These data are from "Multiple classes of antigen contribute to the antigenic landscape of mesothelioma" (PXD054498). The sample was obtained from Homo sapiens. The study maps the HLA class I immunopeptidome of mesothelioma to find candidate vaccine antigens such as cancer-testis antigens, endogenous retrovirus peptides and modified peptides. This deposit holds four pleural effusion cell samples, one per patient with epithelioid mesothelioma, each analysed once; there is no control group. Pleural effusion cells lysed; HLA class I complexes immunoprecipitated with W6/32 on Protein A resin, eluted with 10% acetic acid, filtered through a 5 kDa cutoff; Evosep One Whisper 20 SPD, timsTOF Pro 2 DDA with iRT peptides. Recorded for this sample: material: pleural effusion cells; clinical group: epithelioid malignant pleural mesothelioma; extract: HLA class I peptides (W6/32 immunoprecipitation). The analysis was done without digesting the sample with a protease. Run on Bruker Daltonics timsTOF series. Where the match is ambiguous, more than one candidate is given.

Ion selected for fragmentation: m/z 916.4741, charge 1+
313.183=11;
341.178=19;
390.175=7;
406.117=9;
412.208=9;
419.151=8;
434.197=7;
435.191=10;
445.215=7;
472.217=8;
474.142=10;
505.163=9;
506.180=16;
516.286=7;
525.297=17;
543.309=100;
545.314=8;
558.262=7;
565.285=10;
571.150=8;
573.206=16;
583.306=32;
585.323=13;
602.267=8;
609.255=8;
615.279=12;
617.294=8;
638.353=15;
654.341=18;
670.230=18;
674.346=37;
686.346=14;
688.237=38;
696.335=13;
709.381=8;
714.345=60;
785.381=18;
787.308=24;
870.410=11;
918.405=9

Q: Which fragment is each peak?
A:
- y6, 543.309
- y7 +M, 674.346
- b5, 558.262
- b6 +G, 615.279
- b7 +V, 714.345
- b8 +A, 785.381
- y6-H2O, 525.297
- b7-H2O, 696.335
- a7, 686.346
- int(PSGV), 341.178

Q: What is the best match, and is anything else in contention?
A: LEMPSGVAL - 99%

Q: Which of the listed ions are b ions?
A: b5, b6, b7 and b8.

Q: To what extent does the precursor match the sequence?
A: Calculated m/z 916.4808 implies an error of -7.3 ppm.

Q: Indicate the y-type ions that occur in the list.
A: y6 and y7.

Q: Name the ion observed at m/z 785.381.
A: The annotation at m/z 785.381 is b8, which stands for the first 8 residues (LEMPSGVA), charge 1+.